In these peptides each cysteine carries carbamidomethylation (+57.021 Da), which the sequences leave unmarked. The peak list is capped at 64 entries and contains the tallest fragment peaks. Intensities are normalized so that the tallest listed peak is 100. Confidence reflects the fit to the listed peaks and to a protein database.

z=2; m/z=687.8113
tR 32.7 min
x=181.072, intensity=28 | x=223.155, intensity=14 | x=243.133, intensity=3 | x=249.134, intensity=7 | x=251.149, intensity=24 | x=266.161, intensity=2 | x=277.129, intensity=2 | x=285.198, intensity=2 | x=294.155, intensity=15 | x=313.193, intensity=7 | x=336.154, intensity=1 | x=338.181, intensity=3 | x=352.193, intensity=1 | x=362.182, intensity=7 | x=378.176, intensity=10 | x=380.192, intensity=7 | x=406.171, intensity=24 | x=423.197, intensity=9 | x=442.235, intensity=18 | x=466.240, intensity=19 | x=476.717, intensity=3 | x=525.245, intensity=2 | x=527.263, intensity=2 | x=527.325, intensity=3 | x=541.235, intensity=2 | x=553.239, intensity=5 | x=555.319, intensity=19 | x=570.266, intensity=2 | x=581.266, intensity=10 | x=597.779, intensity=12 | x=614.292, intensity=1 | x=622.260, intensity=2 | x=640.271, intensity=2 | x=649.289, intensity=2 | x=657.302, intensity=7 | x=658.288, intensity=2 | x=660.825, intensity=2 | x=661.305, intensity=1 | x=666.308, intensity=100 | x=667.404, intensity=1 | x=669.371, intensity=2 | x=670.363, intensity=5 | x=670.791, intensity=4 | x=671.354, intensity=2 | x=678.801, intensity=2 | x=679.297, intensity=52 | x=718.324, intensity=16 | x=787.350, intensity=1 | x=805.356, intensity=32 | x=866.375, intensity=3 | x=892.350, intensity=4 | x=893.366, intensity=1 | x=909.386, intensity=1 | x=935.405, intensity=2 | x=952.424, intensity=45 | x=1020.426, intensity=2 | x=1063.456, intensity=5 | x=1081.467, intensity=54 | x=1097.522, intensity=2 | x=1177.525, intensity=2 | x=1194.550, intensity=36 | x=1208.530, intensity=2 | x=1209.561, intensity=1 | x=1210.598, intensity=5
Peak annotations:
338.181,y2
466.240,y3
581.266,y4
718.324,y5
805.356,y6
952.424,y7
476.717,y7(2+)
1081.467,y8
541.235,y8(2+)
1194.550,y9
597.779,y9(2+)
181.072,b1
294.155,b2
423.197,b3
570.266,b4
657.302,b5
909.386,b7
787.350,y6-18
935.405,y7-17
1063.456,y8-18
1177.525,y9-17
266.161,a2
678.801,p-18(2+)
679.297,p-17(2+)
243.133,internal-LE
Candidates, best first:
* (carb)-HLEFSHDQYR (confidence 99%)
Modifications: carbamylation on the N-terminus
Error: -2.3 ppm
Share of listed intensity explained: 54%
Cleavages seen: 8 of 9
Order taken from the database: Y9-R10

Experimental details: Sample from Homo sapiens. Recorded for this sample: strain: BT-474; material: cultured breast cancer cells; extract: full proteome, hydrophilic strong anion exchange fractionation; fraction: 18. Protein cleavage by trypsin. The fragments were produced by HCD.